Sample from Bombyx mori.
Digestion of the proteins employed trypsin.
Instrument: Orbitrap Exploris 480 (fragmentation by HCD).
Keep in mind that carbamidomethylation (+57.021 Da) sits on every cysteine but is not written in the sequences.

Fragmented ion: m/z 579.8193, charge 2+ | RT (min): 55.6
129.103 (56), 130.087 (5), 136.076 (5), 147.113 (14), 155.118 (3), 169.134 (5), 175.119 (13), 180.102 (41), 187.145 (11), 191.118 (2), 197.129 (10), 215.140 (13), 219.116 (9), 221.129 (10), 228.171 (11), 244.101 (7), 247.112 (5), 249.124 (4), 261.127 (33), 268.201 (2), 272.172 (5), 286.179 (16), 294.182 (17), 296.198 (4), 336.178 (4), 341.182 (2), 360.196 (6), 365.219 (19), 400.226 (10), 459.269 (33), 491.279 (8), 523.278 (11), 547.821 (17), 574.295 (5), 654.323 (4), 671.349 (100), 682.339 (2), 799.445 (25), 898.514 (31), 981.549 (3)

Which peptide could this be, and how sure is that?
IM[+15.9949]VKPDGVQR
Probability: 99%
Competing matches: none found

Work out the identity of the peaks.
y1 = 175.119 | y4 = 459.269 | y5 = 574.295 | y6 = 671.349 | y6^2 = 336.178 | y7 = 799.445 | y7^2 = 400.226 | y8 = 898.514 | y9^2 = 523.278 | b2 = 261.127 | b3 = 360.196 | y6-NH3 = 654.323 | y9-CH4SO = 981.549 | y9-CH4SO^2 = 491.279 | b2-CH4SO = 197.129 | b3-CH4SO = 296.198 | parent-CH4SO^2 = 547.821 | int(M[+15.9949]V-CO) = 219.116 | int(VK) = 228.171 | int(M[+15.9949]V) = 247.112 | int(KPD) = 341.182

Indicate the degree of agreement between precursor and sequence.
Since the calculated m/z is 579.8186, the error works out to +1.2 ppm.